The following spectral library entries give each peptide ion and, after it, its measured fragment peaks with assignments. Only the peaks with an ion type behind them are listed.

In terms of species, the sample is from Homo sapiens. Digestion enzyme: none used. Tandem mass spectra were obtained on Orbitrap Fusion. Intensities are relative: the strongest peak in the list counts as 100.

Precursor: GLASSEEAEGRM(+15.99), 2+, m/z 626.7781
* 143.118  65% <a2>
* 159.076  8% <int(AS)>
* 171.113  49% <b2>
* 379.176  21% <y3>
* 508.218  24% <y4>
* 515.259  22% <y5-CH4SO>
* 579.257  38% <y5>
* 644.303  34% <y6-CH4SO>
* 708.301  36% <y6>
* 837.341  27% <y7>
* 860.376  75% <y8-CH4SO>
* 924.377  59% <y8>
* 947.412  100% <y9-CH4SO>
* 1011.408  85% <y9>
* 1018.444  44% <y10-CH4SO>
* 1082.450  41% <y10>
Reliability: high

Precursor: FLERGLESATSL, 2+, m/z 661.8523
* 120.081  14% <imm(F)>
* 132.102  17% <y1>
* 161.093  5% <int(TS-CO)>
* 171.077  10% <int(TS-H2O)>
* 189.087  14% <int(TS)>
* 201.124  7% <y2-H2O>
* 219.134  44% <y2>
* 233.166  13% <a2>
* 457.742  8% <b8-H2O++>
* 466.747  6% <b8++>
* 688.418  10% <a6>
* 716.408  15% <b6>
* 817.458  12% <a7>
* 845.453  80% <b7>
* 904.490  6% <a8>
* 914.475  24% <b8-H2O>
* 932.485  55% <b8>
* 975.527  97% <a9>
* 985.504  5% <b9-H2O>
* 1003.523  100% <b9>
* 1076.575  58% <a10>
* 1086.560  44% <b10-H2O>
* 1104.573  50% <b10>
* 1163.605  12% <a11>
* 1173.593  19% <b11-H2O>
* 1191.605  14% <b11>
Reliability: high